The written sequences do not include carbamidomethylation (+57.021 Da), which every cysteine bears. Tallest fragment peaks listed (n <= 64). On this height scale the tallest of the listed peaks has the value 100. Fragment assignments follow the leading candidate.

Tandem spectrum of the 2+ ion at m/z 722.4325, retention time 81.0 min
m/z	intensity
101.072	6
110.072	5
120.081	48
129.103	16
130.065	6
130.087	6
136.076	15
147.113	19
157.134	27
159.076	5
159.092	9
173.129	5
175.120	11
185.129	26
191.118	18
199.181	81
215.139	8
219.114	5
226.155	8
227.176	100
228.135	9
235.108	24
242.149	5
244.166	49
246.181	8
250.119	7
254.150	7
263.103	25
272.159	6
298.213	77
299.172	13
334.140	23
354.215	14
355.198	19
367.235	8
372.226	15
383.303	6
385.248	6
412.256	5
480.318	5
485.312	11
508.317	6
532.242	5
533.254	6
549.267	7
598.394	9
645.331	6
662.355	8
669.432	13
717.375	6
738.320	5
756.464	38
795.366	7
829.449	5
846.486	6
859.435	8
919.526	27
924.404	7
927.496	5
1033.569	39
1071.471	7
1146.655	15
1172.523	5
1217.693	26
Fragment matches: {"y1 +K": 147.113, "y2 +P": 244.166, "y3 +Q": 372.226, "y4 +L": 485.312, "y5 +L": 598.394, "y6 +A": 669.432, "y7 +S": 756.464, "y8 +Y": 919.526, "y9 +N": 1033.569, "y10 +L": 1146.655, "y11 +A": 1217.693, "b2 +LL": 227.176, "b3 +A": 298.213, "y1-H2O": 129.103, "y1-NH3": 130.087, "y2-H2O": 226.155, "y3-H2O": 354.215, "y3-NH3": 355.198, "b5-NH3": 508.317, "b8-NH3": 829.449, "a2": 199.181, "internal LA-CO": 157.134, "internal SA": 159.076, "internal LA": 185.129, "internal LN": 228.135, "internal LQ": 242.149, "internal SAL-H2O": 254.150, "internal SAL": 272.159, "internal ALN": 299.172, "internal SALL": 385.248, "internal LALN": 412.256, "imm. Q": 101.072, "imm. Y": 136.076}
Potential peptides:
1) LLALNYSALLQPK (99%)
PTMs: none | Elemental formula: C68H114N16O18 | Bond coverage: 11 of 12 | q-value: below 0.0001 | Protein: Abortive infection protein (Esi_0148_0049, D8LFE3) | Position in protein: 372-384 | Species: Ectocarpus siliculosus | Measured neutral mass: 1442.850 Da

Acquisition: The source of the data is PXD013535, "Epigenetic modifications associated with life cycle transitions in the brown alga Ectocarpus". Sample: Ectocarpus siliculosus. Conditions of this sample: strain: Ec32; material: histones from isolated nuclei; extract: acid-extracted histones, SDS-PAGE gel band, protease digest. Proteins were cut into peptides with trypsin. The fragmentation method was HCD, and the measurements were made on Q Exactive HF-X.